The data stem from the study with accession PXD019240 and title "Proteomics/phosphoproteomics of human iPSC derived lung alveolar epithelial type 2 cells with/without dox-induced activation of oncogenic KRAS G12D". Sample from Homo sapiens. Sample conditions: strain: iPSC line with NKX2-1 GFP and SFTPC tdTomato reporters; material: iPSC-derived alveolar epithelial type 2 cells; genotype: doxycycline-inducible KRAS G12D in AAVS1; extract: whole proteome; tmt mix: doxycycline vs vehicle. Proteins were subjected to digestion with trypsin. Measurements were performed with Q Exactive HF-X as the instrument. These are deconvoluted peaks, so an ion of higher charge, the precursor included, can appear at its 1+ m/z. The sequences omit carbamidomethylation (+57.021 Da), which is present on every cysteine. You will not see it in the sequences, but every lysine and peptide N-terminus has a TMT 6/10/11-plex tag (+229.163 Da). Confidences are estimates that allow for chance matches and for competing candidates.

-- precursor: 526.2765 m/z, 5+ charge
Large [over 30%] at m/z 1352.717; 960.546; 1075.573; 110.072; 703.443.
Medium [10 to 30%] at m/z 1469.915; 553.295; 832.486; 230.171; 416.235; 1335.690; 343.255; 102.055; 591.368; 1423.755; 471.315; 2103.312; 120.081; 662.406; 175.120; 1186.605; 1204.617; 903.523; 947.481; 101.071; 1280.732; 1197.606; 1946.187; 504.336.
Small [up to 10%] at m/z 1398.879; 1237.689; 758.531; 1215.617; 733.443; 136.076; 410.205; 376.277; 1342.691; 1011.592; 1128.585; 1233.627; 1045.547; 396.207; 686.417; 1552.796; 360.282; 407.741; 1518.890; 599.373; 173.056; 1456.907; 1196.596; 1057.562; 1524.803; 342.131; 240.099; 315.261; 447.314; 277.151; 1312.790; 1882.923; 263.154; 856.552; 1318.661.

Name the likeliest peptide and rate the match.
LQQQQRPEDAEDGAEGGGKR, probability 99%

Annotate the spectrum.
175.120  y1
703.443  y5
832.486  y6
903.523  y7
960.546  y8
1075.573  y9
1204.617  y10
343.255  b1
471.315  b2
599.373  b3
1011.592  b6
1237.689  b8
1352.717  b9
1423.755  b10
1552.796  b11
686.417  y5-17
407.741  y6-18^2
1057.562  y9-18
1186.605  y10-18
1882.923  y16-18
1335.690  b9-17
315.261  a1
1524.803  a11
173.056  internal-DG
342.131  internal-PED
101.071  imm. Q
102.055  imm. E
230.171  intact tag

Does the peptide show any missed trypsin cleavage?
Yes, 1; the enzyme did not cut after K19.

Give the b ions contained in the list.
b1, b2, b3, b6, b8, b9, b10 and b11.

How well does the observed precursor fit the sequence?
theoretical_mz=526.2766; error=-0.1 ppm.